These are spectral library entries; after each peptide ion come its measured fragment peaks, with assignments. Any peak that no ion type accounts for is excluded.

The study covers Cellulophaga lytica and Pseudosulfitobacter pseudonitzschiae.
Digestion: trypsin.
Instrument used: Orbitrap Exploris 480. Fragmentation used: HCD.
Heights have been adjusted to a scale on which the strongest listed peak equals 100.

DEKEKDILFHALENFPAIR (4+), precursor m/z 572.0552
(102.055 5)[Imm-E] (110.072 6)[Imm-H] (120.081 72)[Imm-F]
(175.119 6)[y1] (226.083 5)[int EN-H2O] (228.650 25)[y4²⁺]
(244.093 4)[int EN] (258.146 4)[int EK] (271.179 3)[y2-NH3]
(288.205 5)[y2] (359.240 18)[y3] (373.176 4)[b3]
(439.265 3)[y4-NH3] (456.293 100)[y4] (603.360 5)[y5]
(628.319 8)[b10²⁺] (663.837 18)[b11²⁺] (717.399 4)[y6]
(720.380 14)[b12²⁺] (784.900 23)[b13²⁺] (833.413 6)[b14-NH3²⁺]
(841.925 32)[b14²⁺] (846.446 4)[y7] (1118.568 4)[b9]
Confidence in the match: 99%

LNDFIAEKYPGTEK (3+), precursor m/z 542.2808
(120.081 38)[Imm-F] (129.102 42)[y1-H2O] (130.086 14)[y1-NH3]
(136.076 25)[Imm-Y] (147.113 26)[y1] (157.134 15)[int IA-CO]
(185.129 15)[int IA] (200.140 7)[a2] (211.108 16)[b2-NH3]
(228.134 18)[b2] (230.078 22)[int ND] (235.108 12)[int DF-CO]
(258.145 10)[y2-H2O] (263.103 19)[int DF] (266.143 8)[y5²⁺]
(276.157 6)[y2] (343.160 13)[b3] (376.188 9)[int DFI]
(377.146 49)[int NDF] (385.173 8)[int PGTE] (411.721 8)[y7²⁺]
(434.224 9)[y4] (473.204 11)[b4-NH3] (490.232 11)[b4]
(492.244 6)[int AEKY] (511.763 36)[y9²⁺] (531.278 100)[y5]
(568.303 37)[y10²⁺] (641.839 27)[y11²⁺] (676.333 10)[y6-H2O]
(694.342 47)[y6] (699.350 44)[y12²⁺] (747.361 8)[y13-H2O²⁺]
(747.860 32)[y13-NH3²⁺] (756.374 84)[y13²⁺] (822.436 27)[y7]
(933.459 6)[y8-H2O] (951.475 31)[y8] (1004.505 7)[y9-H2O]
(1022.517 80)[y9] (1135.602 19)[y10]
Confidence in the match: 99%

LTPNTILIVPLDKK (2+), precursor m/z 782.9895
(129.102 10)[y1-H2O] (147.113 8)[y1] (187.144 12)[a2]
(201.124 12)[int LD-CO] (212.103 20)[int PN] (215.139 10)[b2]
(229.118 8)[int LD] (275.208 14)[y2] (295.141 12)[int TPN-H2O]
(313.151 29)[int TPN] (326.172 7)[int PLD] (398.240 6)[a4]
(408.225 9)[b4-H2O] (426.237 16)[b4] (454.267 10)[int PLDK]
(509.272 4)[b5-H2O] (527.283 4)[b5] (539.322 16)[int PNTIL]
(600.372 57)[y5] (622.355 7)[b6-H2O] (640.366 5)[b6]
(652.405 12)[int PNTILI] (666.917 21)[y12-H2O²⁺] (675.922 100)[y12²⁺]
(699.442 30)[y6] (726.447 10)[y13²⁺] (773.977 6)[parent-H2O²⁺]
(812.526 38)[y7] (925.610 68)[y8] (1038.694 24)[y9]
(1139.742 20)[y10] (1253.790 9)[y11] (1350.838 20)[y12]
Confidence in the match: 99%